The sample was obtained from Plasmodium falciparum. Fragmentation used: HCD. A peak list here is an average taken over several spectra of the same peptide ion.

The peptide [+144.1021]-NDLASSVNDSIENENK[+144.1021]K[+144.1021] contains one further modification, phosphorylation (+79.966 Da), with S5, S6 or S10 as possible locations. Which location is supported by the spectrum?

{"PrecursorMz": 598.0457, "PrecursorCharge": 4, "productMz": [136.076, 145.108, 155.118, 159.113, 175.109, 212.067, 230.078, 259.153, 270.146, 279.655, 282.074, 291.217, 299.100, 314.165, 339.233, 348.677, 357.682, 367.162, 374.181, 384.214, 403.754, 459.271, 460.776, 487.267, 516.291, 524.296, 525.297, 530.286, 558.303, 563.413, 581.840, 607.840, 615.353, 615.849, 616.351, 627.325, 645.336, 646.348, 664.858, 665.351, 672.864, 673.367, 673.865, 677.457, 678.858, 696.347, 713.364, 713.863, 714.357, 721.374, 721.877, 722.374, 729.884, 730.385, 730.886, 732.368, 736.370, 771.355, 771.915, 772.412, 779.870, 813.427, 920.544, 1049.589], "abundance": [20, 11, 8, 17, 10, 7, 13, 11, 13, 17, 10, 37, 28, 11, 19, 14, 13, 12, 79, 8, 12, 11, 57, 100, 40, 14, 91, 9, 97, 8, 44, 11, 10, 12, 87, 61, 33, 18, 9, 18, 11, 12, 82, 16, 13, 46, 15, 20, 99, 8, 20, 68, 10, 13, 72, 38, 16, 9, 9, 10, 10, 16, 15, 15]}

Site: S10. Peptide: [+144.1021]-NDLASSVNDS[+79.9663]IENENK[+144.1021]K[+144.1021]. ion(s): b6 at 732.368 and y10^2 at 779.870 | fits: S10 | does not fit: S6. The modification must be on S10, not on S5, to fit b5 at 645.336, b6 at 732.368 and y10^2 at 779.870.

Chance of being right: 99%
Ions assigned: {"whole tag": 145.108, "internal ND": 230.078, "b1": 259.153, "y1": 291.217, "y3^2": 339.233, "b2": 374.181, "y4^2": 403.754, "a3": 459.271, "y5^2": 460.776, "b3": 487.267, "y6-H2O^2": 516.291, "y6^2": 525.297, "b4": 558.303, "y2": 563.413, "y7^2": 581.840, "y8-H3PO4^2": 616.351, "b5-H2O": 627.325, "b5": 645.336, "b5+i": 646.348, "y9-H3PO4^2": 673.865, "y3": 677.457, "b6-H2O": 714.357, "y10-H3PO4^2": 730.886, "b6": 732.368, "y10-NH3^2": 771.355, "y10^2": 779.870, "b7-H2O": 813.427, "y5": 920.544, "y6": 1049.589}